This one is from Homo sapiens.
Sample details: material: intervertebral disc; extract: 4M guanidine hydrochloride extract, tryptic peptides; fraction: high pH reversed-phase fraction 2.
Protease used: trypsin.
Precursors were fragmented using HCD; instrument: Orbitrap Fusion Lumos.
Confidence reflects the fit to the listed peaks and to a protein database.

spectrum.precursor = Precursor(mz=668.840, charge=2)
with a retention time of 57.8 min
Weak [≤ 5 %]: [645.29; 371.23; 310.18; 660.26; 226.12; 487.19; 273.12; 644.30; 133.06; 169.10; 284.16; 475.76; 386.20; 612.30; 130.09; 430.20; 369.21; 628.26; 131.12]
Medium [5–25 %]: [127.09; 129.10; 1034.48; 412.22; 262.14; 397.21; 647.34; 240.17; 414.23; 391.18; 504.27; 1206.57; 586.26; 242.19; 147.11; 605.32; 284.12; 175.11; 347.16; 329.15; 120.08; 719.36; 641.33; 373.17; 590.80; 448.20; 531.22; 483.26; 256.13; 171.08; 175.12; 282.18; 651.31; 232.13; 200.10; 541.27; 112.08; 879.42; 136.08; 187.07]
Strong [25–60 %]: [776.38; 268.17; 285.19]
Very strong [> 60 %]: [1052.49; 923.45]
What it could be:
1) LK[Carbamyl]EFGNTLEDK	90%
Modifications: carbamylation on K2; Formula: C58H93N15O21; Theoretical neutral mass: 1335.6670 Da; Backbone bonds with an ion: 10 of 10; Protein match: Apolipoprotein C-I (APOC1, P02654); Position in protein: 37-47; Measured neutral mass: 1335.665 Da
Peaks accounted for:
ion	m/z
imm F	120.08
y1-H2O	129.10
y1-NH3	130.09
y1	147.11
y2	262.14
b2-NH3	268.17
int(GNT)	273.12
b2	285.19
y3-H2O	373.17
int(GNTL)	386.20
y3	391.18
b3-NH3	397.21
b3	414.23
y4	504.27
y5	605.32
y10²⁺	612.30
y6	719.36
y7	776.38
y8	923.45
y9-H2O	1034.48
y9	1052.49
y10-NH3	1206.57